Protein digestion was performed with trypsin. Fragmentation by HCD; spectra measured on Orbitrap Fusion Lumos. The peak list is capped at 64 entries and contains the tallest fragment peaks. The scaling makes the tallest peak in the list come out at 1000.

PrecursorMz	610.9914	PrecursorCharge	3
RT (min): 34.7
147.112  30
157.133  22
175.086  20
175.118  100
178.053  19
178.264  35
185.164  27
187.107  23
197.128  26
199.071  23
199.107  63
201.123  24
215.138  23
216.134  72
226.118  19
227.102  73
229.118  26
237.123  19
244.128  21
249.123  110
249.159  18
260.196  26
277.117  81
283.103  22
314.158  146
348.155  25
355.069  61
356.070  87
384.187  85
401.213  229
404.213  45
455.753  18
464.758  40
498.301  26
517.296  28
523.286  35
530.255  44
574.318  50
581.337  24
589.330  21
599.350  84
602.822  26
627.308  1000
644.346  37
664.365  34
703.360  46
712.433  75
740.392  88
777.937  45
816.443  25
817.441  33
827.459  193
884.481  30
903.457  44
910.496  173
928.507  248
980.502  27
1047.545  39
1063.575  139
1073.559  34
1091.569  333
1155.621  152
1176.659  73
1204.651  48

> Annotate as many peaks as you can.
175.118  y1
197.128  internal-TL-H2O
199.107  internal-PE-CO
201.123  internal-VE-CO
215.138  internal-TL
227.102  internal-PE
229.118  internal-VE
314.158  y5++
384.187  y3-NH3
401.213  y3
455.753  b8-H2O++
464.758  b8++
498.301  b4
530.255  y4
581.337  b5-H2O
599.350  b5
627.308  y5
712.433  b6
740.392  y6
827.459  b7
903.457  y7
910.496  b8-H2O
928.507  b8
1063.575  a9
1073.559  b9-H2O
1091.569  b9
1176.659  a10
1204.651  b10

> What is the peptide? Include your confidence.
{"RLVETLDTYIPEPER": 0.99}

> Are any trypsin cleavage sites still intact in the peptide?
Uncut after R1; total 1.

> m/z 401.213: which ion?
The peak at m/z 401.213 is the ion y3, which here means the last 3 residues (PER), charge 1+.

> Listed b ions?
b4, b5, b6, b7, b8, b9 and b10.

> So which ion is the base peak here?
The peak at m/z 627.308 is the ion y5, which here means the last 5 residues (PEPER), charge 1+.